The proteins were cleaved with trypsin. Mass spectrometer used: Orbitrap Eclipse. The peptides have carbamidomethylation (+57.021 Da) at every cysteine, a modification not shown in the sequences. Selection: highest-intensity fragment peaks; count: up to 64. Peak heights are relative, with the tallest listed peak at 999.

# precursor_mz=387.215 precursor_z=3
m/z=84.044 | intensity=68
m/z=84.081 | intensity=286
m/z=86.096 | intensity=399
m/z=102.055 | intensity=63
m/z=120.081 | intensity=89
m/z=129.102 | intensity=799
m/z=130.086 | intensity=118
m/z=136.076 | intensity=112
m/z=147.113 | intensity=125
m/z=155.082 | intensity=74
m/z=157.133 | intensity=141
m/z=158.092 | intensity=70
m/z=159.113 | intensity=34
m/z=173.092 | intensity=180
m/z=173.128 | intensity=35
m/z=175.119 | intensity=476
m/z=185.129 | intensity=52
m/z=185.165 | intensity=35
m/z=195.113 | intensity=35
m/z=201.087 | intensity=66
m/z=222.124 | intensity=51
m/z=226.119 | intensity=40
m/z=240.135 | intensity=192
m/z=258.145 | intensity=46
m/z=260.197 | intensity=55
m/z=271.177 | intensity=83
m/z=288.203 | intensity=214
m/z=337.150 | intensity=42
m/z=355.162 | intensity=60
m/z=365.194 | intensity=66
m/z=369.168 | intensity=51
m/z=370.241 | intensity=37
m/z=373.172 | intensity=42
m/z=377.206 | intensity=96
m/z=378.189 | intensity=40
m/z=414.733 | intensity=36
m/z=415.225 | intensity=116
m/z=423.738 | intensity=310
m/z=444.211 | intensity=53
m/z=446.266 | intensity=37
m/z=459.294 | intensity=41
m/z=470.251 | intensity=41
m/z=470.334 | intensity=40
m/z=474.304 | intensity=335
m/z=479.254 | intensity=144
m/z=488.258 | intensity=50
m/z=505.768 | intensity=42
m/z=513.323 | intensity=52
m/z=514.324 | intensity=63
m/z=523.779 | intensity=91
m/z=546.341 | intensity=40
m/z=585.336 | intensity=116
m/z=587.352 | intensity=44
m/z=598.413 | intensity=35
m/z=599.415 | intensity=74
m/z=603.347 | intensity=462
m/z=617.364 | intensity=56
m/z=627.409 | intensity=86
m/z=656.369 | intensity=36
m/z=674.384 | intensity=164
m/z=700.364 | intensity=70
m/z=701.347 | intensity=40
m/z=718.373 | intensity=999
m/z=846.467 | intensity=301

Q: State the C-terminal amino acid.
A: R, that is, arginine.

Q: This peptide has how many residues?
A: 10 residues in total.

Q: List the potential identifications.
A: LAEKDESVLR
Posterior probability: 99%
Alternatives: none

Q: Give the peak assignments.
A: 84.04: imm(E-H2O), 84.08: imm(K-NH3), 86.10: imm(L/I), 102.06: imm(E), 157.13: a2, 158.09: y1-NH3, 173.09: internal-AE-CO, 175.12: y1, 185.13: b2, 201.09: internal-AE, 240.14: internal-EK-H2O, 258.15: internal-EK, 271.18: y2-NH3, 288.20: y2, 355.16: internal-EKD-H2O, 370.24: y3-NH3, 373.17: internal-EKD, 414.73: y7-H2O(2+), 415.23: y7-NH3(2+), 423.74: y7(2+), 444.21: internal-AEKD, 474.30: y4, 479.25: y8-H2O(2+), 488.26: y8(2+), 523.78: y9(2+), 585.34: y5-H2O, 603.35: y5, 700.36: y6-H2O, 701.35: y6-NH3, 718.37: y6, 846.47: y7

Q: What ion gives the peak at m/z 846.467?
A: mz=846.467; ion=y7; description=the last 7 residues (KDESVLR), charge 1+

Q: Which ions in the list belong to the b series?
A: b2.

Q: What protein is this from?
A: NAD(P)-binding domain-containing protein (KIW84_045781, A0A9D5AXM8, Pisum sativum), residues 213 to 222.

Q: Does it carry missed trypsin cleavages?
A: 1 missed: after K4.